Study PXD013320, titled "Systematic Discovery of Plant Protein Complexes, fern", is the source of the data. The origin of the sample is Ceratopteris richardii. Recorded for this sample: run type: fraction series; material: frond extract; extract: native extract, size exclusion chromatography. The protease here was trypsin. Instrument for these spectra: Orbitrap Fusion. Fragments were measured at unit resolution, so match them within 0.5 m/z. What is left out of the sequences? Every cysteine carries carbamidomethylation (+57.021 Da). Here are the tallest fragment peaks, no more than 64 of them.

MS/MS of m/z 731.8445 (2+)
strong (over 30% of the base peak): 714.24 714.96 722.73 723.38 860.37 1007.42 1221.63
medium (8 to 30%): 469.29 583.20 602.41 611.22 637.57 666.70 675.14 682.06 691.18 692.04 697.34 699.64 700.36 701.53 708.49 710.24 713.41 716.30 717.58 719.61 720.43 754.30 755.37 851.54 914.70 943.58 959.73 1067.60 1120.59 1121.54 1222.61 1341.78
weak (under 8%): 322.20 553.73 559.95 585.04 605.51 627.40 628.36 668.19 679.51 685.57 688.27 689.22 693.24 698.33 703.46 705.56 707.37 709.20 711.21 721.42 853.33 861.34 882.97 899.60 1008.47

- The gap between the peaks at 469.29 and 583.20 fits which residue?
  gap=113.91; residue=asparagine (N); residue mass=114.04

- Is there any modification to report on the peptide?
  Yes - oxidation on M5 and oxidation on M9.

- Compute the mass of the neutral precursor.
  That works out to 1461.674 Da: (m/z − 1.00728) × 2.

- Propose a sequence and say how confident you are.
  LQTLM(+15.99)YNNM(+15.99)FR
Est. probability: 0.99
Also possible: -

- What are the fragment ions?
  322.20 -> y2, 469.29 -> y3, 583.20 -> y4, 602.41 -> y9-H2O^2, 611.22 -> y9^2, 697.34 -> y5, 698.33 -> y5+i, 722.73 -> prec-H2O^2, 860.37 -> y6, 861.34 -> y6+i, 1007.42 -> y7, 1008.47 -> y7+i, 1120.59 -> y8, 1121.54 -> y8+i, 1221.63 -> y9, 1222.61 -> y9+i

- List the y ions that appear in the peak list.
  y2, y3, y4, y5, y6, y7, y8 and y9.